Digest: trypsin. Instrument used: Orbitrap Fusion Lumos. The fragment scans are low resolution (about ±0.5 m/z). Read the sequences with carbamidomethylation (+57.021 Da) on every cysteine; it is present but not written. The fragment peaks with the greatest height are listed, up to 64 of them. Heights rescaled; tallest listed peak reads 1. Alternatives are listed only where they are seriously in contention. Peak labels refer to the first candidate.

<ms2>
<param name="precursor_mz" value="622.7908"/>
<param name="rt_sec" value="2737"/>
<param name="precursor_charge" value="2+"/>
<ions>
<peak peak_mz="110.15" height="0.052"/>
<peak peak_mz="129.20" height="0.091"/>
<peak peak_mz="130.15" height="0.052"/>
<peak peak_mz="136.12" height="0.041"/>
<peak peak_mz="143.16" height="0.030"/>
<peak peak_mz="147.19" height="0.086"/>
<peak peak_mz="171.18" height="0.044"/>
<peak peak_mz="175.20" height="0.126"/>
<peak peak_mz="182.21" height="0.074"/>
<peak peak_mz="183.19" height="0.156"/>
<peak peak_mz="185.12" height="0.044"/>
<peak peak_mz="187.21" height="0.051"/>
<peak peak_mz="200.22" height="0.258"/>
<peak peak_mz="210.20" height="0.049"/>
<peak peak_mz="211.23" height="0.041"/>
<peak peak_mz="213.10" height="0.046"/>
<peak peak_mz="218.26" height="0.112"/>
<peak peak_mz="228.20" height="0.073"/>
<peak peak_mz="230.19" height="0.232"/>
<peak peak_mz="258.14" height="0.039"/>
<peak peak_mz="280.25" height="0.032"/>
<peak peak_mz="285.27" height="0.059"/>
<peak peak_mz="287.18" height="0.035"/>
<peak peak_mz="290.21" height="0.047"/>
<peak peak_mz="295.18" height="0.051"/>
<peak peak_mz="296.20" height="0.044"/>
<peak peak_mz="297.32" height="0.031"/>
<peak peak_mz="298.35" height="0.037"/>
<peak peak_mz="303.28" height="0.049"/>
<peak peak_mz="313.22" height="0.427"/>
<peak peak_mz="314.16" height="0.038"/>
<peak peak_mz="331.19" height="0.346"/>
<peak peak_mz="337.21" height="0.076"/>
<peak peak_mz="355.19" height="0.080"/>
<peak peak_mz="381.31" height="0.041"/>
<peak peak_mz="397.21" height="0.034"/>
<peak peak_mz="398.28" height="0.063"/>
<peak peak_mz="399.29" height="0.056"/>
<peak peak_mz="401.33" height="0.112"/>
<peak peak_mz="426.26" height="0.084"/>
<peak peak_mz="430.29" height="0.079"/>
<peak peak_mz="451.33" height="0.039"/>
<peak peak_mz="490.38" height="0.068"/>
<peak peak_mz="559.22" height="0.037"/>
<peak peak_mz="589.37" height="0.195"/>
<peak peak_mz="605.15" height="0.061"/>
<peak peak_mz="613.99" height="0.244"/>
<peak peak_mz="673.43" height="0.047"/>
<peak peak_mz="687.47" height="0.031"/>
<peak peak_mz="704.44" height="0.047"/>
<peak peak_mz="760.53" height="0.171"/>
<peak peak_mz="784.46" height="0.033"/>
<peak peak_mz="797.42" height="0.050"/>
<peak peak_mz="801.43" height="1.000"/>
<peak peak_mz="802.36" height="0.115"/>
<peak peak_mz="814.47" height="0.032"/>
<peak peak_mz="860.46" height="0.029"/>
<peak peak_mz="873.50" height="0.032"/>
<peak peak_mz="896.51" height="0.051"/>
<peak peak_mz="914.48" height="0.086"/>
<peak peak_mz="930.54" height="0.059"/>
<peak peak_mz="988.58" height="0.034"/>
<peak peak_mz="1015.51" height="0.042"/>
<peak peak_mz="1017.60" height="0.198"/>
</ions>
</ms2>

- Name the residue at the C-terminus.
  Arginine [R].

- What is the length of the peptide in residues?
  The peptide has 11 residues.

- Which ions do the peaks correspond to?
  y1	175.20
y2	290.21
y4	490.38
y5	589.37
y5^2	295.18
y6	704.44
y7	801.43
y8	914.48
y9	1015.51
b2	230.19
b3	331.19
y7-NH3	784.46
y8-H2O	896.51
b2-NH3	213.10
b3-H2O	313.22
b4-H2O	426.26
a3	303.28
y7^2 or y3-H2O	401.33
p-H2O^2	613.99
y7 M+1	802.36

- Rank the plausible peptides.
  DNTLPDVAEDR - 99%

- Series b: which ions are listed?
  b2 and b3.

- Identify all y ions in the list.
  y1, y2, y4, y5, y6, y7, y8 and y9.